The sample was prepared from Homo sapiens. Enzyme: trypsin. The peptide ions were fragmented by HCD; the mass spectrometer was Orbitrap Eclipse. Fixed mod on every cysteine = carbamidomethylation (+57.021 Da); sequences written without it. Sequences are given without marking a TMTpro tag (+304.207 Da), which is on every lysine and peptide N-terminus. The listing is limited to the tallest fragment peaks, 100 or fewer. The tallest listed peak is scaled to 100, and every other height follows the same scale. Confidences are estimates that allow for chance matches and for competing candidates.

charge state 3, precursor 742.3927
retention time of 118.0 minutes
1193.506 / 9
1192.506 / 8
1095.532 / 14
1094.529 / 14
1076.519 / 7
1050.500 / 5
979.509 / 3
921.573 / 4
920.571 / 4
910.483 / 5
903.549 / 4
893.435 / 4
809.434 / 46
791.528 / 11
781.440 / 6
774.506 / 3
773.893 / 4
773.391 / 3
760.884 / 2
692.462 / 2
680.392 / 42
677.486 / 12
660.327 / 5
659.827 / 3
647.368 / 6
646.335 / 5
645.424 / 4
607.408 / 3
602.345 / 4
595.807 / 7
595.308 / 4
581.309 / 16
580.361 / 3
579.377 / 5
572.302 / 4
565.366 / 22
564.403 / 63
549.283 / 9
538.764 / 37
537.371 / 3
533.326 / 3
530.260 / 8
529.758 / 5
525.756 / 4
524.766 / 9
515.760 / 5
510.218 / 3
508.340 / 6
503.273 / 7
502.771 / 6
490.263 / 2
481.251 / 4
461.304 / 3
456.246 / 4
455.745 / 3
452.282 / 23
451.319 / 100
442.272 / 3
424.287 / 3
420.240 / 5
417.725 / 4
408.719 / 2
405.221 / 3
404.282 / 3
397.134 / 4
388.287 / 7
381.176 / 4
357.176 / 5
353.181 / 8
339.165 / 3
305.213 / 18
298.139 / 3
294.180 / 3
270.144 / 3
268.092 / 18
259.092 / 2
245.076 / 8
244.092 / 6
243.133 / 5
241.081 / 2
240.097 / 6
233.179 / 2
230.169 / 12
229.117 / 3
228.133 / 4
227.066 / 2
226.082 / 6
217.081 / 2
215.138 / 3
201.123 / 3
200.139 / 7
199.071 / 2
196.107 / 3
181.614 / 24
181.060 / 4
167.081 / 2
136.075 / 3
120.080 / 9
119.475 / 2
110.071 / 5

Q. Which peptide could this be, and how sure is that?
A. FIDETS[Phospho]DIENLLK (prob. 99%)

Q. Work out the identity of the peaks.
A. 120.080 Imm-F; 200.139 NL-CO internal; 201.123 ID-CO internal; 215.138 IE-CO internal; 217.081 DE-CO internal; 226.082 EN-H2O internal; 227.066 DE-H2O internal; 228.133 NL internal; 229.117 ID internal; 243.133 IE internal; 244.092 EN internal; 245.076 DE internal; 305.213 whole tag; 339.165 IEN-H2O internal; 357.176 IEN internal; 424.287 a(1); 451.319 y(1); 452.282 b(1); 537.371 a(2); 564.403 y(2); 565.366 b(2); 677.486 y(3); 680.392 b(3); 773.391 y(10)^2; 773.893 y(10)^2 M+1; 774.506 y(4)-NH3; 781.440 a(4); 791.528 y(4); 809.434 b(4); 903.549 y(5)-NH3; 910.483 b(5); 920.571 y(5); 921.573 y(5) M+1; 979.509 b(6)-H3PO4; 1094.529 b(7)-H3PO4; 1095.532 b(7)-H3PO4 M+1; 1192.506 b(7); 1193.506 b(7) M+1

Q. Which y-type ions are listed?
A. y1, y2, y3, y4, y5 and y10.

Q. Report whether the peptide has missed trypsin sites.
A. There are none.

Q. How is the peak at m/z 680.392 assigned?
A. That's b(3) at m/z 680.392, in other words the first 3 residues (FID), charge 1+.

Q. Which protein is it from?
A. Ribosome biogenesis protein BMS1 homolog (BMS1, Q14692), residues 634 to 646.